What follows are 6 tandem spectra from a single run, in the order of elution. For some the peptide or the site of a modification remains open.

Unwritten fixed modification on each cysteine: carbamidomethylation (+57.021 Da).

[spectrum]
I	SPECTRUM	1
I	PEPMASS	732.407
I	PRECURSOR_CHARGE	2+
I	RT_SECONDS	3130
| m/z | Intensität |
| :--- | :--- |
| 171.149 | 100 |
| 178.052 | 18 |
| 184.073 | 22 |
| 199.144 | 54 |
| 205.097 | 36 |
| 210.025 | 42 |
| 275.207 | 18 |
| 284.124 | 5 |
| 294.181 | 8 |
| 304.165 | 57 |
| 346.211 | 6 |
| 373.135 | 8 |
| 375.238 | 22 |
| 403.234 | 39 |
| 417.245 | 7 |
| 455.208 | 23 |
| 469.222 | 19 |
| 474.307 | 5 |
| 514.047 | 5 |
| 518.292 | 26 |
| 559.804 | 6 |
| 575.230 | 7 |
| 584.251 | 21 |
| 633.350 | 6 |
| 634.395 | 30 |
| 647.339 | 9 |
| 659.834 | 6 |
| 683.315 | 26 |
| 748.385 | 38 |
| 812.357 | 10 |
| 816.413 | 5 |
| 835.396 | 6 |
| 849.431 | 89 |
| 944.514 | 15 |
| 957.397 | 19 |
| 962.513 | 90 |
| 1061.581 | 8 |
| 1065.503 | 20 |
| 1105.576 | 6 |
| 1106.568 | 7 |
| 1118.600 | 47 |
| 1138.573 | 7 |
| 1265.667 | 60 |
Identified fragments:
* 275.207 = y2 +KK
* 518.292 = y4 +NE
* 647.339 = y5 +E
* 748.385 = y6 +T
* 849.431 = y7 +T
* 962.513 = y8 +I
* 1061.581 = y9 +V
* 1118.600 = y10 +G
* 559.804 = y10++
* 1265.667 = y11 +F
* 199.144 = b2 +VV
* 346.211 = b3 +F
* 403.234 = b4 +G
* 944.514 = y8-H2O
* 171.149 = a2
* 375.238 = a4
* 205.097 = internal-FG
* 304.165 = internal-VFG
* 373.135 = internal-ENE
* 417.245 = internal-FGVI
Suggested sequence: VVFGVITTENEKK (almost certain)
PTMs: none

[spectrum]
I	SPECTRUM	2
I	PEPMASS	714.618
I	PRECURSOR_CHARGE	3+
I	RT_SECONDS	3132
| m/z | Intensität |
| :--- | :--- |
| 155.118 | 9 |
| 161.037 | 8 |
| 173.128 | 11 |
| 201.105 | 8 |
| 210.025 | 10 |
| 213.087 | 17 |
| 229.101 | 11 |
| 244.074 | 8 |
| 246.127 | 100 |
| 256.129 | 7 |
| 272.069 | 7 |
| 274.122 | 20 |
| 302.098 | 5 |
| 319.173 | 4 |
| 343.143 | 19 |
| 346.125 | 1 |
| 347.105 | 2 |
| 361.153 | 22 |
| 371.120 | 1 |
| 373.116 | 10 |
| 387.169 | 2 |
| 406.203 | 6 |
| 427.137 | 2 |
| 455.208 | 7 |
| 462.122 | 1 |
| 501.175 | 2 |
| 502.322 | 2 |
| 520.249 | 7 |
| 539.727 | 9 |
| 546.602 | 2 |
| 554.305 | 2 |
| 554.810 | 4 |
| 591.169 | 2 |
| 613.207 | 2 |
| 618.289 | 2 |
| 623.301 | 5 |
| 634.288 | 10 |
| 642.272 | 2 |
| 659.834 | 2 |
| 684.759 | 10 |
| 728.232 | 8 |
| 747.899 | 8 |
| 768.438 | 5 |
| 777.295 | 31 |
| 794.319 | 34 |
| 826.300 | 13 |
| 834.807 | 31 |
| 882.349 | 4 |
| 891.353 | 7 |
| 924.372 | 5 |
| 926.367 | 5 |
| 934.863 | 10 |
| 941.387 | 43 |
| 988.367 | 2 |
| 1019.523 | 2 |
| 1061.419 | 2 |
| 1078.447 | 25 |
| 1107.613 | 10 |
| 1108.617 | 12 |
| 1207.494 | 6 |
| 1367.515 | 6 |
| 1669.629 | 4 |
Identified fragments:
* 319.173 = y3 +GSR
* 406.203 = y4 +S
* 520.249 = y5 +N
* 634.288 = y6 +N
* 794.319 = y7 +C
* 941.387 = y8 +F
* 1078.447 = y9 +H
* 539.727 = y9++
* 1207.494 = y10 +E
* 1367.515 = y11 +C
* 777.295 = y13++ +GE
* 834.807 = y14++ +N[+0.9840]
* 891.353 = y15++ +L
* 934.863 = y16++ +S
* 274.122 = b2 +CL
* 361.153 = b3 +S
* 924.372 = y8-NH3
* 1061.419 = y9-NH3
* 826.300 = y14-NH3++
* 882.349 = y15-H2O++
* 343.143 = b3-H2O
* 246.127 = a2
* 302.098 = internal-N[+0.9840]GE
* 427.137 = internal-CEH
Suggested sequence: CLSLN[+0.9840]GECEHFCNNSGSR (almost certain)
PTMs: deamidation on N5

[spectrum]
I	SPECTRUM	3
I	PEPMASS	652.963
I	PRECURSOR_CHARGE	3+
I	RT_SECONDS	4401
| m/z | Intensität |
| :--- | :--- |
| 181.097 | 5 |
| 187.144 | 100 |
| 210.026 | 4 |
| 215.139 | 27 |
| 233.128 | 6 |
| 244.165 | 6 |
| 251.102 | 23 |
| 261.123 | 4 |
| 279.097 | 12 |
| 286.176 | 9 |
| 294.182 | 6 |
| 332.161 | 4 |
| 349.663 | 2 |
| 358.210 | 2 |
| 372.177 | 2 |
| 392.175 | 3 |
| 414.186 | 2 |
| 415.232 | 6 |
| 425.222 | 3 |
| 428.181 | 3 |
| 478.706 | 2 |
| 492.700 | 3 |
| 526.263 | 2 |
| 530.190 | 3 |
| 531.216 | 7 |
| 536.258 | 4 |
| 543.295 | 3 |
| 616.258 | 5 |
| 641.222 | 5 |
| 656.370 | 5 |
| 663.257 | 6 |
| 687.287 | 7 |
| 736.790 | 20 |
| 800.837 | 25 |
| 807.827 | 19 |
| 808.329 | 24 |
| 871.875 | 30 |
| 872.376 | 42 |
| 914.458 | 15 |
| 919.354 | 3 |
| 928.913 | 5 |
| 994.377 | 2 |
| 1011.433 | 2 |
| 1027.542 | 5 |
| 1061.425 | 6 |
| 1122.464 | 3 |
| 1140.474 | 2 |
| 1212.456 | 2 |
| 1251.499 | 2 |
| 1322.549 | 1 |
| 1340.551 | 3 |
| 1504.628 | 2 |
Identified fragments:
* 294.182 = y2 +FK
* 425.222 = y3 +M
* 1011.433 = y7
* 1140.474 = y8 +E
* 1340.551 = y10 +AE
* 800.837 = y12++ +PY
* 871.875 = y14++ +AA
* 215.139 = b2 +TL
* 286.176 = b3 +A
* 536.258 = y4-NH3
* 1122.464 = y8-H2O
* 1251.499 = y9-H2O
* 1322.549 = y10-H2O
* 187.144 = a2
* 233.128 = internal-PY-CO
* 261.123 = internal-PY
* 332.161 = internal-APY
* 872.376 = y14++ isotope
Suggested sequence: TLAAPYAEEYKEQMFK plus a calcium ion in place of two protons (+37.947 Da), site not determined (highly likely)

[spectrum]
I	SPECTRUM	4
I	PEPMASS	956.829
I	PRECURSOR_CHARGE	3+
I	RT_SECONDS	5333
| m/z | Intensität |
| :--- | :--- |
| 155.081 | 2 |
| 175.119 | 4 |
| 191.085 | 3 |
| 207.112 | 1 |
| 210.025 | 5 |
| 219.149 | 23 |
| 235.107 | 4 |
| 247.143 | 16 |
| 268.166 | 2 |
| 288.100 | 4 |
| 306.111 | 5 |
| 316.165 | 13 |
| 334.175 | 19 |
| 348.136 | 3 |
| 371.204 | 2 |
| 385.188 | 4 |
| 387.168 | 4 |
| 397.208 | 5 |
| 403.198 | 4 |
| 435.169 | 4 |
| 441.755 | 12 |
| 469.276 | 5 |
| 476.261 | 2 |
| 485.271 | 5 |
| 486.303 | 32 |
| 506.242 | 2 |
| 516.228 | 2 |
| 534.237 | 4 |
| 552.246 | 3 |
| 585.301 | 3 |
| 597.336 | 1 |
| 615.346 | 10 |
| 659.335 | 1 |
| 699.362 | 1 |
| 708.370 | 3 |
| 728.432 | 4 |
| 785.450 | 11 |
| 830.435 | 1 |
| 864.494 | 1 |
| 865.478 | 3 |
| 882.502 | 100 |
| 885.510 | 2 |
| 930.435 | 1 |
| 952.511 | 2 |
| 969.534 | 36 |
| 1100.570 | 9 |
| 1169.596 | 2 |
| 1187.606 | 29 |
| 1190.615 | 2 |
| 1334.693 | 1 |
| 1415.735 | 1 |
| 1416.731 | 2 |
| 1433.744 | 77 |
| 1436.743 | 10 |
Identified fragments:
* 175.119 = y1 +R
* 486.303 = y4 +PLT
* 615.346 = y5 +E
* 728.432 = y6 +L
* 785.450 = y7 +G
* 882.502 = y8 +P
* 441.755 = y8++
* 969.534 = y9 +S
* 485.271 = y9++
* 1100.570 = y10 +M
* 1187.606 = y11 +S
* 1433.744 = y13 +VF
* 469.276 = y4-NH3
* 597.336 = y5-H2O
* 864.494 = y8-H2O
* 865.478 = y8-NH3
* 952.511 = y9-NH3
* 476.261 = y9-H2O++
* 1169.596 = y11-H2O
* 585.301 = y11-H2O++
* 1415.735 = y13-H2O
* 708.370 = y13-H2O++
* 155.081 = internal-PG
* 207.112 = internal-FS-CO
* 219.149 = internal-VF-CO
* 235.107 = internal-FS
* 247.143 = internal-VF
* 268.166 = internal-PGL
* 288.100 = internal-SMS-H2O
* 306.111 = internal-SMS
* 316.165 = internal-VFS-H2O
* 334.175 = internal-VFS
* 397.208 = internal-PGLE
* 1416.731 = y13-H2O isotope
Suggested sequence: TIYTP[+15.9949]ASTVYYRVFSMSPGLEPLTR as its M+3 isotope (highly likely)
PTMs: oxidation on P5

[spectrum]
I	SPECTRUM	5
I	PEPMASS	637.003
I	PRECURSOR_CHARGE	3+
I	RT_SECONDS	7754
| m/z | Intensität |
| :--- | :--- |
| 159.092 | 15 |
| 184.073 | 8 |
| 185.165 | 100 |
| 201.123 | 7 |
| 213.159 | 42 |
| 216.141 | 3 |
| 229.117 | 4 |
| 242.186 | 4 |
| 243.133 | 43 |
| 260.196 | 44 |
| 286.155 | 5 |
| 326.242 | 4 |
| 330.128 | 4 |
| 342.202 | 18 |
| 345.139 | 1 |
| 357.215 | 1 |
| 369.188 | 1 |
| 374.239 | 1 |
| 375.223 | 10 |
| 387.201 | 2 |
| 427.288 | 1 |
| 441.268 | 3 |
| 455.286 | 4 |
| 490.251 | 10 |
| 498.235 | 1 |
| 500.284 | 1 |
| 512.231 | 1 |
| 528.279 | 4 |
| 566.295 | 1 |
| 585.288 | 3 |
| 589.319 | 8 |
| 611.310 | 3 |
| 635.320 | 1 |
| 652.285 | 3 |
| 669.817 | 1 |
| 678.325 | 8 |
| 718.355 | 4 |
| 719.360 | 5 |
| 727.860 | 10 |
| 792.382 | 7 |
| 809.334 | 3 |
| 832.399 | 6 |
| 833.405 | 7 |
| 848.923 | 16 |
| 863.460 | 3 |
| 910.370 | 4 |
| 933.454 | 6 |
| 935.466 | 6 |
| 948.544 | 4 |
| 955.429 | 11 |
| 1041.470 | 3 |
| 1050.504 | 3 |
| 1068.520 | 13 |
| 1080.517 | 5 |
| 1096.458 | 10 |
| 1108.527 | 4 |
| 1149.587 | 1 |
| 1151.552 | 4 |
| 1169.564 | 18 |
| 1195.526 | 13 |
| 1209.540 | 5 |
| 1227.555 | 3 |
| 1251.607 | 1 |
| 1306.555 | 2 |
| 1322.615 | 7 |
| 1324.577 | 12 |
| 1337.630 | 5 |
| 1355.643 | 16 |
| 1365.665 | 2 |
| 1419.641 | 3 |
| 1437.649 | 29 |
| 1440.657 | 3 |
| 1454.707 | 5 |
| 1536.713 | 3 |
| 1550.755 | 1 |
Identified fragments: nothing assigned
Suggested sequence: no reliable match

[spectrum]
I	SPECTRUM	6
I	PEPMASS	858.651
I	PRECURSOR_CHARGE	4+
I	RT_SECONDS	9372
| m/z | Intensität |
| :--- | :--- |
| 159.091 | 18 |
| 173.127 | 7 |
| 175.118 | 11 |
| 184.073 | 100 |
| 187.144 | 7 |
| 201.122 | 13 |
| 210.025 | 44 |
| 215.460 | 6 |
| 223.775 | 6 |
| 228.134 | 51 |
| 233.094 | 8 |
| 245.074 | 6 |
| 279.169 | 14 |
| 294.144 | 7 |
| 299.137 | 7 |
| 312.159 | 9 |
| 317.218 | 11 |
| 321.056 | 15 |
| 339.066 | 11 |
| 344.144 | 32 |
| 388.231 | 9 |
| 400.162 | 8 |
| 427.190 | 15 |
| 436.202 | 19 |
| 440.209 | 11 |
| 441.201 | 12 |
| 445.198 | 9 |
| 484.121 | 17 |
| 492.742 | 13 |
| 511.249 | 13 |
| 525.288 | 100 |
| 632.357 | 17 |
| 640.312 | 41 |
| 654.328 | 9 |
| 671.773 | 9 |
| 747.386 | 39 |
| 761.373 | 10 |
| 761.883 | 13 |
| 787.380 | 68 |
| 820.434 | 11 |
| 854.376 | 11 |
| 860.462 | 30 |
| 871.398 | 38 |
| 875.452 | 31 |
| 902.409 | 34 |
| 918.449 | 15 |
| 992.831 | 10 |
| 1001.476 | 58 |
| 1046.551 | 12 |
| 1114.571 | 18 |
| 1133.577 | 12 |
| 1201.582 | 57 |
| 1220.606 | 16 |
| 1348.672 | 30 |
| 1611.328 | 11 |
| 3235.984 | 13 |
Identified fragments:
* 175.118 = y1 +R
* 388.231 = y3 +NV
* 525.288 = y4 +H
* 640.312 = y5 +N[+0.9840]
* 787.380 = y6 +F
* 902.409 = y7 +D
* 1001.476 = y8 +V
* 1114.571 = y9 +I
* 1201.582 = y10 +S
* 1348.672 = y11 +F
* 871.398 = y14++ +DDY
* 312.159 = b3-NH3
* 440.209 = b4-H2O
* 441.201 = b4-NH3
* 511.249 = b5-H2O
* 173.127 = internal-TV-CO
* 201.122 = internal-TV
* 233.094 = internal-TM
* 344.144 = internal-LDD
* 400.162 = internal-FN[+0.9840]H
Suggested sequence: QTVEAMQTILDDLTMDDYFSIVDFN[+0.9840]HNVR (highly likely)
PTMs: deamidation on N25

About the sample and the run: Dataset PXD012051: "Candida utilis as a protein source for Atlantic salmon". Species sampled: Salmo salar. Plasma diluted to 40 µg protein, in-solution trypsin digestion, ZipTip C18 cleanup; nanoLC on 50 cm Acclaim PepMap C18 coupled to Q Exactive, DDA top-10 HCD, label-free MS1 quantification with MaxQuant. Sample conditions: material: blood plasma. Proteins were digested with trypsin. MS used: Q Exactive.